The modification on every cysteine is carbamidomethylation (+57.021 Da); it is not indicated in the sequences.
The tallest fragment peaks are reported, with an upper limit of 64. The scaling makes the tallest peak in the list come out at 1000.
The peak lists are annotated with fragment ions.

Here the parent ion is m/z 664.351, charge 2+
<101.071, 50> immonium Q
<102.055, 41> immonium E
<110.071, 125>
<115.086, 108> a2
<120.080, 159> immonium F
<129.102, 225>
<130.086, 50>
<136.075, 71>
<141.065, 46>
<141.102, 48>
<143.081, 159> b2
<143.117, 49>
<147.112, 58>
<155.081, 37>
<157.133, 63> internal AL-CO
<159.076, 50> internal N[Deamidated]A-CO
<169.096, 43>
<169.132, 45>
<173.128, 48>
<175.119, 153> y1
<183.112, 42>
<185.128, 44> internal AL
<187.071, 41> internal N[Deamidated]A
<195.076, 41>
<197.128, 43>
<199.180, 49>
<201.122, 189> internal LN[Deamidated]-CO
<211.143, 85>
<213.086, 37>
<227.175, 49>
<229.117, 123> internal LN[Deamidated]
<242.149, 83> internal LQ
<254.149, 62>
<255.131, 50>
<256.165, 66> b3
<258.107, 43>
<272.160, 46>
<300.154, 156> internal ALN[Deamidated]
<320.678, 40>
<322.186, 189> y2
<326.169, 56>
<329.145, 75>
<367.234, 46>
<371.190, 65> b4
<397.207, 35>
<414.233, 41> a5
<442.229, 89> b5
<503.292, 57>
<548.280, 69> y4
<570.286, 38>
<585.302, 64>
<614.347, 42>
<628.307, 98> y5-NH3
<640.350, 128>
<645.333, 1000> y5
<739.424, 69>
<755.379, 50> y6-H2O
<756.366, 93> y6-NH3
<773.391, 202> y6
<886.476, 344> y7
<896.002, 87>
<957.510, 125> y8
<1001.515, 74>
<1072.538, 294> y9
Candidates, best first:
1. AALN[Deamidated]ALQPPEFR (confidence 0.99)
PTMs: deamidation on N4 | Calculated mass: 1326.6932 Da | Intensity explained: 65% | Bond coverage: 9 of 11 | Source protein: Vacuolar ATPase assembly integral membrane protein VMA21 (VMA21, Q3ZAQ7) | Protein's organism: Homo sapiens | Neutral mass: 1326.687 Da

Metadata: Sample from Homo sapiens. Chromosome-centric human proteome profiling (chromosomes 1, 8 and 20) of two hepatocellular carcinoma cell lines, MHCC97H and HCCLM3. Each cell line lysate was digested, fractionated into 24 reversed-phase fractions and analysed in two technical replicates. Recorded for this sample: run type: fraction series; strain: HCCLM3; material: cells; health: hepatocellular carcinoma; method: Q Exactive, data-dependent LC-MS/MS. Note that fragmentation was by HCD.